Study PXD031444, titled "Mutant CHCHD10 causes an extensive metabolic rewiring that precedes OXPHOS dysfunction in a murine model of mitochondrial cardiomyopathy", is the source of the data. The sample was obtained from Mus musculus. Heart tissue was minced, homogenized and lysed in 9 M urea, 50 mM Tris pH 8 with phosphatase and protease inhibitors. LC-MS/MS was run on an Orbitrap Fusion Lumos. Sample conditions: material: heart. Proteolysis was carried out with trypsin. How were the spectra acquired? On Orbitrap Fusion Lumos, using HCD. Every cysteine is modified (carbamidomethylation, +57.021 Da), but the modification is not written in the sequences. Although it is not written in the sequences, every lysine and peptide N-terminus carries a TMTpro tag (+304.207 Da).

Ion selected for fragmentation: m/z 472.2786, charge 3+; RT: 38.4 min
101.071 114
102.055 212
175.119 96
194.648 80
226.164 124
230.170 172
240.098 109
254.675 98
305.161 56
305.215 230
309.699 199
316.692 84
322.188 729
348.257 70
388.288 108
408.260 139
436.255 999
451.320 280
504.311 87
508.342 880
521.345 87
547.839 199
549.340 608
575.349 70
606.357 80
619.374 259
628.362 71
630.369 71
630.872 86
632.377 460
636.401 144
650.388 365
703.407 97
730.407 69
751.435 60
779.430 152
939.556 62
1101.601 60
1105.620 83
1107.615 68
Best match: MLTEQGK
Assignment confidence: confident
Mods: only the fixed ones
Mass error: -0.5 ppm
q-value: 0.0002
What each peak is: 101.071 imm. Q; 102.055 imm. E; 226.164 y(1)++; 254.675 y(2)++; 305.215 cleaved tag; 408.260 a(1); 436.255 b(1); 451.320 y(1); 508.342 y(2); 521.345 a(2); 549.340 b(2); 619.374 y(3)-NH3; 632.377 b(3)-H2O; 636.401 y(3); 650.388 b(3); 751.435 a(4); 779.430 b(4)